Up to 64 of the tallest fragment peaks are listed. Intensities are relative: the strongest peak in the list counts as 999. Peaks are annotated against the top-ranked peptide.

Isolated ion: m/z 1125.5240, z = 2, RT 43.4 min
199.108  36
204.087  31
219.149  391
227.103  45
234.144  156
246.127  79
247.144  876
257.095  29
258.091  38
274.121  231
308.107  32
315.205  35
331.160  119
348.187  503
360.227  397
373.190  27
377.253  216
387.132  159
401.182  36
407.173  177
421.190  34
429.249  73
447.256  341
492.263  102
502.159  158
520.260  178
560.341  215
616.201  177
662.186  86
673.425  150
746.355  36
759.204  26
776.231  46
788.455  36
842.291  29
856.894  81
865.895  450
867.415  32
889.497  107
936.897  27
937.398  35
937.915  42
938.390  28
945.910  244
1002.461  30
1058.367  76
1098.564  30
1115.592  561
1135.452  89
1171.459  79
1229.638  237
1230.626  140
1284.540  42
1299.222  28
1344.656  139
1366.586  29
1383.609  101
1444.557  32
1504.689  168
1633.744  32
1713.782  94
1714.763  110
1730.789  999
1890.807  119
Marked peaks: 234.144 y2 +SK; 348.187 y3 +N; 447.256 y4 +V; 560.341 y5 +L; 673.425 y6 +L; 788.455 y7 +D; 889.497 y8 +T; 1115.592 y10 +PE; 1229.638 y11 +N; 1344.656 y12 +D; 1504.689 y13 +C[+57.0215]; 1633.744 y14 +E; 1730.789 y15 +P; 865.895 y15++; 1890.807 y16 +C[+57.0215]; 945.910 y16++; 1002.461 y17++ +L; 247.144 b2 +FV; 360.227 b3 +L; 520.260 b4 +C[+57.0215]; 746.355 b6 +PE; 1135.452 b9 +C[+57.0215]DN; 331.160 y3-NH3; 429.249 y4-H2O; 1098.564 y10-NH3; 1713.782 y15-NH3; 856.894 y15-H2O++; 936.897 y16-H2O++; 937.398 y16-NH3++; 219.149 a2; 492.263 a4; 199.108 internal PE-CO; 227.103 internal PE; 246.127 internal LC[+57.0215]-CO; 258.091 internal C[+57.0215]P; 274.121 internal LC[+57.0215]; 373.190 internal VLC[+57.0215]; 387.132 internal C[+57.0215]PE; 502.159 internal PEC[+57.0215]D; 616.201 internal PEC[+57.0215]DN
Assignment: FVLC[+57.0215]PEC[+57.0215]DNPETDLLVNSK (secure, 99%)
Elemental formula: C96H152N24O34S2
Calculated monoisotopic mass: 2249.0344 Da
Share of listed intensity explained: 84%
Bond coverage: 15 of 18
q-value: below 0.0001
From protein: Eukaryotic translation initiation factor 5 (NEZAVI_LOCUS10206, A0A9P0HFR4)
Position in protein: 97-115
Protein's organism: Nezara viridula
Measured neutral mass: 2249.033 Da
Residues whose order the peaks leave open: F1-V2, P10-E11, S18-K19

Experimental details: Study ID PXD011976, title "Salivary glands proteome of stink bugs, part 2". Sample species: Nezara viridula. Conditions of this sample: material: salivary glands; sex and stage: mature female; extract: soluble protein extract, trypsin digest. enzyme=trypsin. What were the spectra measured on? Q Exactive Plus.